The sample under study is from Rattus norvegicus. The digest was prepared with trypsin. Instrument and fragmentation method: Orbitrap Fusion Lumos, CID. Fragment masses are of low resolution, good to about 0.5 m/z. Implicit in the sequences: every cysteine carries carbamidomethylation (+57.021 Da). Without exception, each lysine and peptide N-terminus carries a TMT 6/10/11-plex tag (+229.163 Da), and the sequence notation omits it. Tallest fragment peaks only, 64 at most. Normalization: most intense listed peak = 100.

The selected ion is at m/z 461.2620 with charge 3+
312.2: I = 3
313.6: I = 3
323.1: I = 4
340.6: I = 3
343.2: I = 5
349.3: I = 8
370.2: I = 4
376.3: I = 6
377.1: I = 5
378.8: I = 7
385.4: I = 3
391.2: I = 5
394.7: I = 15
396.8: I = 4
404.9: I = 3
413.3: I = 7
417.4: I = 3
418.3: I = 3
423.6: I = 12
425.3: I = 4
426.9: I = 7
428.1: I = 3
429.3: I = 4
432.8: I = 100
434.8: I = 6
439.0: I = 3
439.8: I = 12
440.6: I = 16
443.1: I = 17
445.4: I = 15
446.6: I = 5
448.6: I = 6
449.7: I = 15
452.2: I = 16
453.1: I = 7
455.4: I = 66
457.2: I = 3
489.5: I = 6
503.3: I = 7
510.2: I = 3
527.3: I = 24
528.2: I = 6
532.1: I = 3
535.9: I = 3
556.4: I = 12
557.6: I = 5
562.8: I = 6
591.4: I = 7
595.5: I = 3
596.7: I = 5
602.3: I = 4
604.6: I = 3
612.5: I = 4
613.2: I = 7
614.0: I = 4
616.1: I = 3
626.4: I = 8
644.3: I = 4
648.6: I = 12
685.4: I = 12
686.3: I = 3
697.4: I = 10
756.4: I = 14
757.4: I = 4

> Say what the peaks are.
312.2 [y2] | 413.3 [y3] | 527.3 [y4] | 626.4 [y5] | 697.4 [y6] | 343.2 [b1] | 457.2 [b2] | 556.4 [b3] | 685.4 [b4] | 756.4 [b5] | 429.3 [a2] | 455.4 [prec-H2O³⁺] | 528.2 [y4 13C] | 686.3 [b4 13C] | 757.4 [b5 13C]

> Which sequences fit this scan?
1) LNVEAVNTHR - 99%

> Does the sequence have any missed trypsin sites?
No missed cleavages.